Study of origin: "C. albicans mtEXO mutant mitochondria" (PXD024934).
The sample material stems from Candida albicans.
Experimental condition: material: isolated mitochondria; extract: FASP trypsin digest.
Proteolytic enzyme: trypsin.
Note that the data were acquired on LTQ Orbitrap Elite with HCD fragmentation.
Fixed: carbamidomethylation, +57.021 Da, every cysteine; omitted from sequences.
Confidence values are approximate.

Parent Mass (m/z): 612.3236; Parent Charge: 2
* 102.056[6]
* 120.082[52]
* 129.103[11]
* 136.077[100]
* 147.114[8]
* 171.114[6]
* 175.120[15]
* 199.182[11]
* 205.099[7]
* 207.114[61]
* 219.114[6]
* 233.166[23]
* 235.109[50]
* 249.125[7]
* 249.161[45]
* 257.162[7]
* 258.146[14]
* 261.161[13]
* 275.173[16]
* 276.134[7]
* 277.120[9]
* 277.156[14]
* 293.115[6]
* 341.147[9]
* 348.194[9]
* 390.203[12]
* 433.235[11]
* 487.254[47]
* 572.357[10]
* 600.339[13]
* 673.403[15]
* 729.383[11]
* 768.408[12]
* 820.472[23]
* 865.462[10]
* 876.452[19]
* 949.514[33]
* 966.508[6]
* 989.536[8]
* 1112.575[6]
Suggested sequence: AYLFELPDQK (almost certain)
Monoisotopic mass: 1222.6234 Da; Error: +7.6 ppm; Backbone bonds with an ion: 8 of 9; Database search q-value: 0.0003; Protein match: 1-phosphatidylinositol 4-kinase (STT4, A0A1D8PTE0); Neutral mass: 1222.633 Da; Stretches of unproven order: A1-Y2
Ions assigned: 147.114 (y1) | 275.173 (y2) | 390.203 (y3) | 487.254 (y4) | 600.339 (y5) | 729.383 (y6) | 876.452 (y7) | 989.536 (y8) | 235.109 (b2) | 348.194 (b3) | 129.103 (y1-H2O) | 257.162 (y2-H2O) | 258.146 (y2-NH3) | 207.114 (a2) | 233.166 (int. LF-CO) | 249.125 (int. FE-CO) | 249.161 (int. YL-CO) | 261.161 (int. LF) | 277.120 (int. FE) | 277.156 (int. YL) | 341.147 (int. PDQ) | 102.056 (imm. E) | 120.082 (imm. F) | 136.077 (imm. Y)